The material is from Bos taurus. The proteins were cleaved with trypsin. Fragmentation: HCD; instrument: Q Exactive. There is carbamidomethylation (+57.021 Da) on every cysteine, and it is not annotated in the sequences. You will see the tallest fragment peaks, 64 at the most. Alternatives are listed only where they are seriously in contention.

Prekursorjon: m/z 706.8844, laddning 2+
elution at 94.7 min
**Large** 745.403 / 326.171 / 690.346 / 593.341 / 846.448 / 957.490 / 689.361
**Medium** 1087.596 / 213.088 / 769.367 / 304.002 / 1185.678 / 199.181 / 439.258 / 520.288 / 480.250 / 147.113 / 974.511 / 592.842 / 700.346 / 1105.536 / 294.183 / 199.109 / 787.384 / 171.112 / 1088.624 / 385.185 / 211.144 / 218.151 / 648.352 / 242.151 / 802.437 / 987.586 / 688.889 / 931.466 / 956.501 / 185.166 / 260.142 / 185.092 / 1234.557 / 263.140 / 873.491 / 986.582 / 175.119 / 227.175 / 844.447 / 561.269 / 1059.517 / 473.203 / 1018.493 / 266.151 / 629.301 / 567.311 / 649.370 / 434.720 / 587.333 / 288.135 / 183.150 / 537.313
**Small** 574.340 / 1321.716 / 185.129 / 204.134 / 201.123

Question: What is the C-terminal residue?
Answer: It is lysine (K).

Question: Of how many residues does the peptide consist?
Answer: 12 residues.

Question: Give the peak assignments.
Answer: y1 +K at 147.113, y2 +F at 294.183, y5 +PAW at 648.352, y6 +P at 745.403, y7 +T at 846.448, y8 +Q at 974.511, y9 +L at 1087.596, y11^2+ +PL at 649.370, b2 +DP at 213.088, b3 +L at 326.171, b4 +L at 439.258, b5 +Q at 567.311, y8-H2O at 956.501, y8-NH3 at 957.490, a2 at 185.092, int(PPA) at 266.151

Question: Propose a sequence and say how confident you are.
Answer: DPLLQTPPAWFK (99%)

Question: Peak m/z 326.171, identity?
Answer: For m/z 326.171, the assignment is b3: the first 3 residues (DPL), charge 1+.

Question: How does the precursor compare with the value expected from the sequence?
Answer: The calculated m/z comes out at 706.8823, for an error of +3.0 ppm.